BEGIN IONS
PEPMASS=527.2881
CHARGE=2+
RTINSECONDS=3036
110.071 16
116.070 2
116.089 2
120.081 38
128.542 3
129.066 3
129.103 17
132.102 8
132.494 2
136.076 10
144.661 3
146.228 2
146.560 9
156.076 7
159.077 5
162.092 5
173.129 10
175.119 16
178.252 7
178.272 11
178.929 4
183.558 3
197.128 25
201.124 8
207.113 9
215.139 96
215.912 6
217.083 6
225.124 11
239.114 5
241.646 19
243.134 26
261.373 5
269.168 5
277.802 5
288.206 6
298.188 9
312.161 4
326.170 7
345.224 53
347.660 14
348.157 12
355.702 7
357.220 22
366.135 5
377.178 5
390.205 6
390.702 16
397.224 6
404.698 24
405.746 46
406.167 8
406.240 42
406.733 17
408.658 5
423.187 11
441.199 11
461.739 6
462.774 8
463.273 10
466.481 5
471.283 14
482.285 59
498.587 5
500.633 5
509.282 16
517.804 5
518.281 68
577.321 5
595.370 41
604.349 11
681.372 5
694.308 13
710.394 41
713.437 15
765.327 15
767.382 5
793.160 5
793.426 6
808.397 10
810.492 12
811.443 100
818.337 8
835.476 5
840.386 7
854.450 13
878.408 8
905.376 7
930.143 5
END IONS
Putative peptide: ELTDLHGLR (99%)
Modified residues: none; Calculated mass: 1052.5615 Da; Precursor mass error: +0.2 ppm; Bond coverage: 8 of 8; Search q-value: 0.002; Organism: Homo sapiens; Precursor neutral mass: 1052.562 Da
Fragment matches: 175.119 (y1+), 288.206 (y2+), 345.224 (y3+), 482.285 (y4+), 241.646 (y4++), 595.370 (y5+), 298.188 (y5++), 710.394 (y6+), 355.702 (y6++), 811.443 (y7+), 462.774 (y8++), 243.134 (b2+), 793.426 (y7-H2O+), 397.224 (y7-H2O++), 225.124 (b2-H2O+), 326.170 (b3-H2O+), 441.199 (b4-H2O+), 215.139 (a2+), 518.281 (parent-H2O++), 217.083 (int(TD)), 110.071 (immonium H)

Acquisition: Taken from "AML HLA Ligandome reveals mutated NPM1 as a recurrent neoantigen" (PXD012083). Organism of origin: Homo sapiens. Cell lysis, HLA class I capture with W6/32 or HLA-DR capture with L243 on Protein A Sepharose, acetic acid elution, MWCO filtration, C18 StageTip desalting; nanoLC-MS/MS on in-house C18 columns, Orbitrap Elite (patients) or Fusion Lumos (cell lines). Sample conditions: clinical group: acute myeloid leukemia; extract: HLA-bound peptides (immunoprecipitation). The peptides under study were measured in the absence of a protease digestion step. Fragmented by HCD.